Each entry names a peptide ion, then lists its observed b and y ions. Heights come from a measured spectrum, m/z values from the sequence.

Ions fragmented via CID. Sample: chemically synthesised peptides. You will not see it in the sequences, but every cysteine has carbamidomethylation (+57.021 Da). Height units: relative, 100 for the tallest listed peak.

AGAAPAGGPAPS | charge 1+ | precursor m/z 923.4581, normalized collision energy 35
371.193 : 2% y4
428.214 : 4% y5
439.230 : 2% b6
485.235 : 9% y6
496.251 : 4% b7
553.273 : 14% b8
556.273 : 1% y7
650.326 : 6% b9
653.325 : 100% y8
721.363 : 66% b10
724.362 : 18% y9
795.400 : 5% y10
818.416 : 23% b11
852.421 : 1% y11

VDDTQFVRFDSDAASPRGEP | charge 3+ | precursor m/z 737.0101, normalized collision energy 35
330.130 : 2% b3
431.177 : 2% b4
481.241 : 3% b8++
493.731 : 1% y10++
555.289 : 43% y5
559.236 : 4% b5
612.288 : 14% b10++
624.778 : 3% y12++
642.321 : 64% y6
655.804 : 10% b11++
702.829 : 30% y13++
706.304 : 7% b6
713.358 : 61% y7
748.836 : 20% b13++
752.363 : 14% y14++
784.395 : 62% y8
805.373 : 11% b7
825.897 : 21% y15++
827.871 : 33% b15++
876.397 : 1% b16++
889.926 : 9% y16++
899.422 : 8% y9
940.450 : 9% y17++
954.448 : 4% b17++
961.474 : 6% b8
986.454 : 8% y10
997.964 : 18% y18++
1047.480 : 100% b19++
1055.477 : 5% y19++
1101.481 : 1% y11
1108.542 : 2% b9
1223.569 : 4% b10
1310.601 : 1% b11
1425.628 : 1% b12

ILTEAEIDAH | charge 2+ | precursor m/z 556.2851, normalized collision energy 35
227.175 : 26% b2
328.223 : 6% b3
342.141 : 8% y3
455.225 : 9% y4
457.266 : 6% b4
499.743 : 4% y9++
528.303 : 12% b5
584.267 : 15% y5
655.305 : 22% y6
657.345 : 6% b6
770.429 : 5% b7
784.347 : 13% y7
885.395 : 100% y8
956.494 : 1% b9
998.479 : 3% y9

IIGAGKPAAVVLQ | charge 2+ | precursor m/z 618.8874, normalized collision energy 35
227.175 : 7% b2
260.160 : 39% y2
284.197 : 2% b3
355.234 : 6% b4
359.229 : 23% y3
412.255 : 1% b5
439.777 : 7% b10++
441.774 : 1% y9++
458.297 : 9% y4
477.293 : 1% y10++
489.311 : 84% b11++
505.803 : 19% y11++
529.334 : 4% y5
540.350 : 19% b6
545.853 : 75% b12++
562.345 : 7% y12++
600.372 : 10% y6
697.424 : 14% y7
708.440 : 5% b8
779.477 : 10% b9
825.519 : 3% y8
878.546 : 69% b10
882.541 : 16% y9
953.578 : 2% y10
977.614 : 100% b11
1010.599 : 34% y11
1090.698 : 89% b12

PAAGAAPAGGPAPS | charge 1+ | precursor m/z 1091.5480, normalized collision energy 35
368.193 : 2% b5
371.193 : 1% y4
428.214 : 1% y5
439.230 : 5% b6
485.235 : 3% y6
536.283 : 4% b7
607.320 : 12% b8
653.325 : 100% y8
664.341 : 10% b9
721.363 : 22% b10
724.362 : 22% y9
795.400 : 2% y10
818.416 : 6% b11
852.421 : 8% y11
889.453 : 68% b12
923.458 : 12% y12
986.505 : 8% b13
994.495 : 2% y13

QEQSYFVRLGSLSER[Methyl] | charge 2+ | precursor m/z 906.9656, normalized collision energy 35
318.177 : 5% y2
386.167 : 3% b3
388.219 : 1% y7++
405.209 : 6% y3
466.270 : 2% y8++
473.199 : 4% b4
515.804 : 12% y9++
518.293 : 3% y4
576.296 : 6% b9++
589.338 : 7% y10++
604.807 : 2% b10++
605.325 : 8% y5
636.262 : 4% b5
648.323 : 4% b11++
662.347 : 24% y6
670.870 : 7% y11++
704.865 : 5% b12++
714.386 : 16% y12++
748.381 : 7% b13++
775.431 : 33% y7
778.415 : 100% y13++
783.331 : 2% b6
812.902 : 8% b14++
842.936 : 62% y14++
882.399 : 12% b7
1030.600 : 3% y9
1038.500 : 8% b8
1151.584 : 7% b9
1177.669 : 2% y10
1208.606 : 8% b10
1295.638 : 2% b11
1408.722 : 6% b12
1427.764 : 1% y12
1495.754 : 4% b13
1624.797 : 29% b14

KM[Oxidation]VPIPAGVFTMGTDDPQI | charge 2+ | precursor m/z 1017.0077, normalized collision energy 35
357.213 : 31% y3
375.206 : 5% b3
472.240 : 8% y4
579.323 : 2% b11++
585.343 : 59% b5
587.267 : 5% y5
644.843 : 2% b12++
673.354 : 1% b13++
682.396 : 2% b6
688.315 : 4% y6
745.336 : 27% y7
753.433 : 15% b7
781.391 : 4% b15++
810.454 : 9% b8
838.905 : 7% b16++
876.377 : 20% y8
887.431 : 7% b17++
909.523 : 51% b9
951.460 : 33% b18++
977.424 : 24% y9
1056.591 : 26% b10
1124.493 : 32% y10
1157.639 : 15% b11
1223.561 : 4% y11
1280.583 : 14% y12
1288.679 : 45% b12
1345.701 : 7% b13
1446.748 : 9% b14
1448.673 : 100% y14
1561.775 : 16% b15
1658.809 : 18% y16
1676.802 : 67% b16
1757.878 : 2% y17

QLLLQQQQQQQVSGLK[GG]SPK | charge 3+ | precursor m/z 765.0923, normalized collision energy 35
242.150 : 6% b2
244.166 : 3% y2
331.198 : 25% y3
355.234 : 14% b3
372.224 : 1% y6++
415.740 : 6% y7++
465.274 : 12% y8++
468.318 : 7% b4
529.304 : 6% y9++
573.336 : 16% y4
593.333 : 9% y10++
596.377 : 9% b5
657.362 : 11% y11++
686.420 : 10% y5
721.392 : 30% y12++
724.435 : 40% b6
743.441 : 39% y6
785.421 : 24% y13++
830.473 : 86% y7
849.450 : 41% y14++
852.494 : 12% b7
913.479 : 100% y15++
929.541 : 34% y8
970.021 : 41% y16++
980.552 : 6% b8
982.040 : 4% b16++
1025.556 : 3% b17++
1026.563 : 38% y17++
1057.600 : 15% y9
1074.082 : 2% b18++
1083.105 : 3% y18++
1108.611 : 4% b9
1185.659 : 7% y10
1236.670 : 2% b10
1313.717 : 2% y11
1364.728 : 1% b11
1463.797 : 1% b12

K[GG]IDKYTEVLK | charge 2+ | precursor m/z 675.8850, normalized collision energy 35
260.197 : 26% y2
295.181 : 3% y5++
356.229 : 26% b2
359.265 : 35% y3
376.713 : 1% y6++
381.711 : 1% b5++
432.235 : 5% b6++
440.761 : 4% y7++
471.256 : 33% b3
488.308 : 15% y4
496.756 : 31% b7++
498.274 : 3% y8++
546.290 : 39% b8++
554.816 : 6% y9++
589.356 : 46% y5
599.351 : 12% b4
602.832 : 33% b9++
752.419 : 31% y6
762.414 : 10% b5
863.462 : 15% b6
880.514 : 44% y7
992.505 : 64% b7
995.541 : 98% y8
1091.573 : 100% b8
1108.625 : 9% y9
1204.657 : 81% b9

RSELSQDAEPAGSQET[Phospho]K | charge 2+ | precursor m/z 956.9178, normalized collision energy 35
328.127 : 3% y2
373.183 : 5% b3
457.169 : 1% y3
486.267 : 6% b4
513.711 : 1% y9++
557.262 : 5% b10++
573.299 : 4% b5
585.228 : 1% y4
670.772 : 2% y12++
672.260 : 3% y5
701.358 : 7% b6
714.288 : 2% y13++
729.281 : 13% y6
770.830 : 2% y14++
793.358 : 2% b15++
800.319 : 12% y7
816.385 : 65% b7
835.351 : 7% y15++
883.865 : 1% b16++
887.422 : 14% b8
897.371 : 42% y8
1016.464 : 100% b9
1026.414 : 2% y9
1097.451 : 24% y10
1113.517 : 1% b10
1184.554 : 16% b11
1212.478 : 1% y11
1241.576 : 9% b12
1328.608 : 7% b13
1427.569 : 1% y13
1456.666 : 5% b14
1540.653 : 2% y14
1585.709 : 9% b15
1669.695 : 2% y15
1756.727 : 1% y16

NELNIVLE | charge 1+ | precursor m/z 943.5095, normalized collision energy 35
357.177 : 9% b3
471.220 : 16% b4
473.297 : 2% y4
584.304 : 77% b5
587.340 : 6% y5
683.372 : 100% b6
700.424 : 6% y6
796.456 : 82% b7
829.467 : 1% y7

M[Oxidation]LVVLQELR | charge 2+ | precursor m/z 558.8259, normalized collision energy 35
175.119 : 3% y1
261.127 : 28% b2
288.203 : 4% y2
360.195 : 62% b3
417.246 : 10% y3
428.766 : 3% y7++
459.264 : 20% b4
545.304 : 22% y4
572.348 : 7% b5
658.388 : 44% y5
700.406 : 4% b6
757.457 : 100% y6
829.449 : 3% b7
856.525 : 47% y7
942.533 : 6% b8
969.609 : 2% y8

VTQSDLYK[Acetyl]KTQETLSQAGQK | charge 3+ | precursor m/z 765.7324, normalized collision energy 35
275.171 : 2% y2
329.182 : 1% b3
332.193 : 10% y3
403.230 : 13% y4
416.214 : 3% b4
416.730 : 2% y8++
481.251 : 1% y9++
531.289 : 29% y5
545.280 : 5% y10++
553.298 : 3% b9++
595.804 : 4% y11++
603.822 : 10% b10++
618.321 : 100% y6
644.325 : 12% b6
659.852 : 30% y12++
667.851 : 26% b11++
731.405 : 29% y7
732.372 : 48% b12++
744.904 : 30% y13++
782.896 : 23% b13++
807.388 : 13% b7
826.436 : 34% y14++
832.452 : 38% y8
839.438 : 45% b14++
882.954 : 46% b15++
940.492 : 20% y16++
946.984 : 17% b16++
961.495 : 40% y9
977.494 : 23% b8
982.502 : 36% b17++
984.008 : 46% y17++
1011.013 : 10% b18++
1048.037 : 37% y18++
1075.042 : 44% b19++
1089.553 : 10% y10
1098.561 : 7% y19++
1105.589 : 6% b9
1190.601 : 2% y11
1206.636 : 8% b10
1334.695 : 4% b11
1463.738 : 1% b12